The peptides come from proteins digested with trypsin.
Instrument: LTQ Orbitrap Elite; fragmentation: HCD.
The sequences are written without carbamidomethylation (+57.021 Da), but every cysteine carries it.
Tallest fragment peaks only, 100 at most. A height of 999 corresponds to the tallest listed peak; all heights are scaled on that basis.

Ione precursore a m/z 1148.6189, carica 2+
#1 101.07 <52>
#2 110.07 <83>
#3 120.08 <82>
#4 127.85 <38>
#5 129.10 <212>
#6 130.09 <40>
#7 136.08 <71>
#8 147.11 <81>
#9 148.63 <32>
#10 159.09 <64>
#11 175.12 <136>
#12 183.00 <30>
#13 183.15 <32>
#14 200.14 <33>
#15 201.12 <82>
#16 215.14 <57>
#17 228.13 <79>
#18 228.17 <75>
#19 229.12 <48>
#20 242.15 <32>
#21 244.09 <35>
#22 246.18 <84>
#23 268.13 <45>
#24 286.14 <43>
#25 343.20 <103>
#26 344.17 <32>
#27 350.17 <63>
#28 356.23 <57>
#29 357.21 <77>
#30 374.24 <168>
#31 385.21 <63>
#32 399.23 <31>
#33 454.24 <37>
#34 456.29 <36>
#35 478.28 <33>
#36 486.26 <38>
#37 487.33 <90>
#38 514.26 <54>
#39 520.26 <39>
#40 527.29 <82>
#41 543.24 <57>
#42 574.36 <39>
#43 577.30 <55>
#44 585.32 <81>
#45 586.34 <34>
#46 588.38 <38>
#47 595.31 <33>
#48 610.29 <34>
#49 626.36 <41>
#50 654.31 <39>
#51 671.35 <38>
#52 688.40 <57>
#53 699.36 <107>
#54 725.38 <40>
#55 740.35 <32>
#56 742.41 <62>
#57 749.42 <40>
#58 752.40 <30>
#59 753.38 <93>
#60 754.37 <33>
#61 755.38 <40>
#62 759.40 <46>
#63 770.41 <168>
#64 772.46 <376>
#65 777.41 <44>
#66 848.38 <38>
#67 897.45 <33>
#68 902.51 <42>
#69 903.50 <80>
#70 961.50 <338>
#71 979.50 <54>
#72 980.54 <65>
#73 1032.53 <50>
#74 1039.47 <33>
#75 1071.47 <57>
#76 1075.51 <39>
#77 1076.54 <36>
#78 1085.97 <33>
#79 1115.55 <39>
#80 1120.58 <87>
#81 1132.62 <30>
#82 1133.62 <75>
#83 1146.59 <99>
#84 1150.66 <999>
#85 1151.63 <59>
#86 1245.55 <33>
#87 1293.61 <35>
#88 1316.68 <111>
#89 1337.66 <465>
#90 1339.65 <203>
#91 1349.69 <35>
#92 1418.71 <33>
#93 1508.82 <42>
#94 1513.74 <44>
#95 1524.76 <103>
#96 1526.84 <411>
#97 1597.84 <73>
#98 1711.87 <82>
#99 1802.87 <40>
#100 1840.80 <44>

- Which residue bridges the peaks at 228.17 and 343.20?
  The step is 115.03; aspartate (D) has residue mass 115.03 and matches it.

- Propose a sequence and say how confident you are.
  VKDLENAPLGLNEMPSTIQVK
Reliability: 99%

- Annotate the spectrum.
  147.11 -> y1; 246.18 -> y2; 374.24 -> y3; 487.33 -> y4; 588.38 -> y5; 772.46 -> y7; 903.50 -> y8; 1032.53 -> y9; 1146.59 -> y10; 1316.68 -> y12; 1526.84 -> y14; 1597.84 -> y15; 1711.87 -> y16; 228.17 -> b2; 343.20 -> b3; 456.29 -> b4; 585.32 -> b5; 699.36 -> b6; 770.41 -> b7; 980.54 -> b9; 1150.66 -> b11; 1524.76 -> b14; 129.10 -> y1-H2O; 130.09 -> y1-NH3; 356.23 -> y3-H2O; 357.21 -> y3-NH3; 1508.82 -> y14-H2O; 752.40 -> b7-H2O; 753.38 -> b7-NH3; 1132.62 -> b11-H2O; 1133.62 -> b11-NH3; 754.37 -> b14-NH3^2+; 742.41 -> a7; 200.14 -> internal-LN-CO; 201.12 -> internal-DL-CO; 215.14 -> internal-TI; 228.13 -> internal-LN; 229.12 -> internal-DL; 242.15 -> internal-IQ; 244.09 -> internal-EN; 286.14 -> internal-PST; 399.23 -> internal-PSTI; 527.29 -> internal-PSTIQ; 101.07 -> immonium Q

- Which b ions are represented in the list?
  b2, b3, b4, b5, b6, b7, b9, b11 and b14.